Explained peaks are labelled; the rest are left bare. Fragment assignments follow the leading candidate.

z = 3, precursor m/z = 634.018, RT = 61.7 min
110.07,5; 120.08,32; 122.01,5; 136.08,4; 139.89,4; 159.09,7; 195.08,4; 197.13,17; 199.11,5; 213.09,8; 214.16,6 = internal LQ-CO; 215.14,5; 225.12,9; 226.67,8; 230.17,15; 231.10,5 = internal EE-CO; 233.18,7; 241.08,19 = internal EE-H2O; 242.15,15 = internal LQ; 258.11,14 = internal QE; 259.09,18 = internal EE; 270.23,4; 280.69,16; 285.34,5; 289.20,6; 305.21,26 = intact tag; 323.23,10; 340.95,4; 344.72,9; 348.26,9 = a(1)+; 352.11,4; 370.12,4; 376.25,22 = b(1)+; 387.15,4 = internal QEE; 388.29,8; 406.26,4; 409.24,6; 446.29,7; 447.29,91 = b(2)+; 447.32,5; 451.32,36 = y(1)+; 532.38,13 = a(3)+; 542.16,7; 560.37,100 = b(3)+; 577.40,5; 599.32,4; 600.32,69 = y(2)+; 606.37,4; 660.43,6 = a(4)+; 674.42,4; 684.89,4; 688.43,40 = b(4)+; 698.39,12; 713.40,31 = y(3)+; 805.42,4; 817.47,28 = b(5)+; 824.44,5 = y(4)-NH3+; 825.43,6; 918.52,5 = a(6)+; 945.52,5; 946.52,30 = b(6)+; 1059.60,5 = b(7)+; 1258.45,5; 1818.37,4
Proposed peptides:
- (tmtpro)-AALQEELQLC(mmts)K(tmtpro) - 0.99
Mods: a TMTpro tag on the N-terminus, methylthio (MMTS) blocking on C10 and a TMTpro tag on K11
Bonds covered: 10 of 10
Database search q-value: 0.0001
Protein match: Fatty acid synthase (FASN, P49327)
Protein positions: 1132-1142
Observed mass: 1899.032 Da
Stretches of unproven order: none

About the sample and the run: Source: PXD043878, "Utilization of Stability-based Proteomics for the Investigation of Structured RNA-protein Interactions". Sample: Homo sapiens. Sample details: strain: LNCaP; material: nuclear lysate. Protease: trypsin. Precursors were fragmented using HCD; instrument: Orbitrap Exploris 480.